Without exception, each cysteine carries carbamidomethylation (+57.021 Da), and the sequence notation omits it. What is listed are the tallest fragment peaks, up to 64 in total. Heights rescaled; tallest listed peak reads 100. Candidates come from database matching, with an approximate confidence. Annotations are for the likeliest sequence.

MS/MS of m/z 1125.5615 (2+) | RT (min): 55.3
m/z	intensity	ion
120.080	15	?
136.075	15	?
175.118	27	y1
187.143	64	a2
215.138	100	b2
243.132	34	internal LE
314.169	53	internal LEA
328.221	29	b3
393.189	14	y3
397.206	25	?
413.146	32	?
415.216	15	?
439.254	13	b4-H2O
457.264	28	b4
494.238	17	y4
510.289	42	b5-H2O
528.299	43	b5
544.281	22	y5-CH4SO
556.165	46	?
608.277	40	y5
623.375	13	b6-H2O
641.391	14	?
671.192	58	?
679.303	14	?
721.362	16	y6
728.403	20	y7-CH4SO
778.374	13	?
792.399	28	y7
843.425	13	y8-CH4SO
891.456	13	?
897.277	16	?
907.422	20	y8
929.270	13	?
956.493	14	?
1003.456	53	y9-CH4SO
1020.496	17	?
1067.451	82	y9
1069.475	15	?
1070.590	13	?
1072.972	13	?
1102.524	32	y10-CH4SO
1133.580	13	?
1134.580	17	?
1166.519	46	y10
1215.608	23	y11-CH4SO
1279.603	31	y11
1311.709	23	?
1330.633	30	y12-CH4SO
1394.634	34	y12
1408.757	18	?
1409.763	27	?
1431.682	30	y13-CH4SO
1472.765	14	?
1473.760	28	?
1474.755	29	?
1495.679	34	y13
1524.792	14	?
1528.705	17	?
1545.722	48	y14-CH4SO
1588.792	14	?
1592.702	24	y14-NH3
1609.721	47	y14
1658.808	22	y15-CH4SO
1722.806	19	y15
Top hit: TILEALNTDLVCDAINTAM[Oxidation]R (0.75); alternatively TLLEALNTDLVCDAINTAM[Oxidation]R (0.25)

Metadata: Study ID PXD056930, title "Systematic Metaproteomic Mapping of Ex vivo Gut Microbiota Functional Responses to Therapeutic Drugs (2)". Recorded for this sample: organism: human gut metagenome; material: feces (ex vivo cultured gut microbiota). Digestion was done with trypsin. Data were collected with HCD fragmentation on Orbitrap Exploris 480.